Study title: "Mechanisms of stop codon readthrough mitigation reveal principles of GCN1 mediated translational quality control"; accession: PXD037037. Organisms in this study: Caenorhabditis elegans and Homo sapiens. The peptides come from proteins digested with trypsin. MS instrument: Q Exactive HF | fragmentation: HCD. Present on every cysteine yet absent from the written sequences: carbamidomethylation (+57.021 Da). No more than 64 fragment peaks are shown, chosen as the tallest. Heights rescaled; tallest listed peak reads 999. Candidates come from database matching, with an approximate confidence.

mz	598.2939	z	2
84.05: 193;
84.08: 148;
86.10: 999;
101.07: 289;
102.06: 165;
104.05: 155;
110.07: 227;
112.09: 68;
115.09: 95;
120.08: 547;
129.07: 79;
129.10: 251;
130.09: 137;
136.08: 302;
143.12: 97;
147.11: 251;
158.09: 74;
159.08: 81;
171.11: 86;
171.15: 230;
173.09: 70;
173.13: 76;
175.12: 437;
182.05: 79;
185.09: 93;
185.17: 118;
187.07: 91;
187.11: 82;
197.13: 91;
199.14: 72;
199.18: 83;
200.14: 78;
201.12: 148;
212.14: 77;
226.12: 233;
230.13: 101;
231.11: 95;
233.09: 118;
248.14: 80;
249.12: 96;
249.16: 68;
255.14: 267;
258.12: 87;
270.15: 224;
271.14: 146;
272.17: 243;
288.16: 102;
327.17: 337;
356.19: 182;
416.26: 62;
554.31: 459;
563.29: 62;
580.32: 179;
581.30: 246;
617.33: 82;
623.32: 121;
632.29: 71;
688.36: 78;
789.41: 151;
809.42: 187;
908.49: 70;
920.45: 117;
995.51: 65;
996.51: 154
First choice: QFMTAEDVVR
Reliability: 0.99
Mods: none
Precursor error: +2.5 ppm
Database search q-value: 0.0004
Protein: DNA mismatch repair protein (msh-6, Q9N3T8)
Protein positions: 473-482
Fragment ions: 175.12 (y1 +R), 688.36 (y6), 789.41 (y7 +T), 920.45 (y8 +M), 158.09 (y1-NH3), 258.12 (b2-H2O), 101.07 (a1), 248.14 (a2), 84.05 (immonium E-H2O), 102.06 (immonium E), 104.05 (immonium M), 112.09 (immonium R-NH3), 120.08 (immonium F)